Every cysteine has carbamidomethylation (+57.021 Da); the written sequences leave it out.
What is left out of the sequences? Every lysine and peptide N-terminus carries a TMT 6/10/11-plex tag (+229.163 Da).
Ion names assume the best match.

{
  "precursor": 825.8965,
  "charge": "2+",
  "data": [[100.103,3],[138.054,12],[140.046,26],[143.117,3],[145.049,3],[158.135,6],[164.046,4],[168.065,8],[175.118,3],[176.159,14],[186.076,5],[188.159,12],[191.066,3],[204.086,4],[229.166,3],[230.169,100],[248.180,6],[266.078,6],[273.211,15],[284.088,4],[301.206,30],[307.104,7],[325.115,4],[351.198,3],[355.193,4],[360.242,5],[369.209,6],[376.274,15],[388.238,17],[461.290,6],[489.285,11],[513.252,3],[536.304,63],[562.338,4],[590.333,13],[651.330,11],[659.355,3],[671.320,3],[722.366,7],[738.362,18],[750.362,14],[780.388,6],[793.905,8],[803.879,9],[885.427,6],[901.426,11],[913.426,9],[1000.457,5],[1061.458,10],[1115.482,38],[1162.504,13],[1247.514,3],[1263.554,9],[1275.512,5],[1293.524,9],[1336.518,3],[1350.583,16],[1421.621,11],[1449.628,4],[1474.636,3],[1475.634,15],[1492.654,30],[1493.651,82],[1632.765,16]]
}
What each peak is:
mz,ion
376.274,y1
536.304,y2
651.330,y3
738.362,y4
901.426,y5
1061.458,y6
1162.504,y7
1263.554,y8
1350.583,y9
301.206,b1
388.238,b2
489.285,b3
590.333,b4
750.362,b5
913.426,b6
1000.457,b7
1115.482,b8
1275.512,b9
273.211,a1
360.242,a2
461.290,a3
562.338,a4
722.366,a5
885.427,a6
1247.514,a9
230.169,tag ion
Candidates:
1. ASTTCYSDCK, probability 99%
Modified residues: only the fixed ones
Precursor error: -0.6 ppm
Intensity explained: 56%

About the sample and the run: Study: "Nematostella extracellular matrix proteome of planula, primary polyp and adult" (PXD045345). The sample originates from Nematostella vectensis. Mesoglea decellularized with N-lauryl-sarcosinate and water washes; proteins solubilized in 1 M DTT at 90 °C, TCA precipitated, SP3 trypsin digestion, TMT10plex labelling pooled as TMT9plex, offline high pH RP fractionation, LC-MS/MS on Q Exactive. Proteins were digested with trypsin. The data come from Q Exactive.